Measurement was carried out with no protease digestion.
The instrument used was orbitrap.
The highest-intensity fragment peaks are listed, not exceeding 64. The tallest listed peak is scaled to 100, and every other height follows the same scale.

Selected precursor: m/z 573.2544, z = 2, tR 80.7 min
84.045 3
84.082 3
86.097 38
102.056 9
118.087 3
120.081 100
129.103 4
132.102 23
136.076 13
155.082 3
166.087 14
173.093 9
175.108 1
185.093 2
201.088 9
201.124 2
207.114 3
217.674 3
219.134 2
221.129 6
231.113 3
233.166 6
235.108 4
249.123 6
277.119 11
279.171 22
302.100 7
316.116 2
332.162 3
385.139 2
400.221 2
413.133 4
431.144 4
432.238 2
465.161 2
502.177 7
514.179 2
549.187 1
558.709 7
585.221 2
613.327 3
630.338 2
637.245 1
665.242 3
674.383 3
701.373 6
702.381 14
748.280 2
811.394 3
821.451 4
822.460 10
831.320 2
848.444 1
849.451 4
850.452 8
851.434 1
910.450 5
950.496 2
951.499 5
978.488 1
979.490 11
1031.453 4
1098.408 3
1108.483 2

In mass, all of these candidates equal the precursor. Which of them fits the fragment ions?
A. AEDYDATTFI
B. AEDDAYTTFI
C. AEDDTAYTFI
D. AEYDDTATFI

B, namely AEDDAYTTFI. The counts of b and y ions that match are 5 for A, 7 for B, 5 for C and 3 for D.

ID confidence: 99%
Peak identities:
132.102	y1
279.171	y2
201.088	b2
316.116	b3
431.144	b4
502.177	b5
665.242	b6
413.133	b4-H2O
748.280	b7-H2O
173.093	a2
637.245	a6
207.114	internal AY-CO
221.129	internal TF-CO
231.113	internal TF-H2O
235.108	internal AY
249.123	internal TF
302.100	internal DDA
465.161	internal DDAY
84.045	imm. E-H2O
86.097	imm. L/I
102.056	imm. E
120.081	imm. F
136.076	imm. Y